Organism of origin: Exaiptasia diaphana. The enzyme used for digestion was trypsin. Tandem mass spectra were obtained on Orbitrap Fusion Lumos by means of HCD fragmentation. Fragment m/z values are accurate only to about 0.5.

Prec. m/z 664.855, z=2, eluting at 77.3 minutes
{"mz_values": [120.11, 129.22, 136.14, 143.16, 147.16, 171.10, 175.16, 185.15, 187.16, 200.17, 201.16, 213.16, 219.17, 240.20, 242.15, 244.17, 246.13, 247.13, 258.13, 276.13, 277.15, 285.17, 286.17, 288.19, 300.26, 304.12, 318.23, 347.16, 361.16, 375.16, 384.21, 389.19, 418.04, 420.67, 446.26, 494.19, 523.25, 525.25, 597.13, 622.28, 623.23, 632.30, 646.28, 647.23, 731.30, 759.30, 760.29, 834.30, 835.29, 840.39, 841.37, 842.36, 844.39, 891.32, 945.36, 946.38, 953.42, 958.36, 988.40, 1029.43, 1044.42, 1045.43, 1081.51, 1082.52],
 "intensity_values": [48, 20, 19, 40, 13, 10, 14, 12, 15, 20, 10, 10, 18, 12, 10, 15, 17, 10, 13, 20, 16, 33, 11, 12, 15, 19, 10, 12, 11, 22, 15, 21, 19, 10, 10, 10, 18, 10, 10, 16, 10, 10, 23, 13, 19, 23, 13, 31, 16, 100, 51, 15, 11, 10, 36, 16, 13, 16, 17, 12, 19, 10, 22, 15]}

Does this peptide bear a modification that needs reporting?
Modified: yes (carbamidomethylation on the N-terminus).

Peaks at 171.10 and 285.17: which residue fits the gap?
Observed 114.07, residue mass 114.04, matched to asparagine (N).

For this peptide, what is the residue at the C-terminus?
Arginine (R)

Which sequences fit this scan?
(+57.02)-LNVWILDGDAR
Match probability: 90%
Not ruled out: ADLANIVDQLEK (confidence 5%)

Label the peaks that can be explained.
* 143.16 = a1
* 171.10 = b1
* 175.16 = y1
* 246.13 = y2
* 285.17 = b2
* 361.16 = y3
* 384.21 = b3
* 418.04 = y4
* 646.28 = y6
* 647.23 = y6 iso1
* 759.30 = y7
* 760.29 = y7 iso1
* 945.36 = y8
* 946.38 = y8 iso1
* 1044.42 = y9
* 1045.43 = y9 iso1

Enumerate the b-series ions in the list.
b1, b2 and b3.

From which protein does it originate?
Dynein light intermediate chain (A0A913XXY4), residues 84 to 94.

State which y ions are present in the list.
y1, y2, y3, y4, y6, y7, y8 and y9.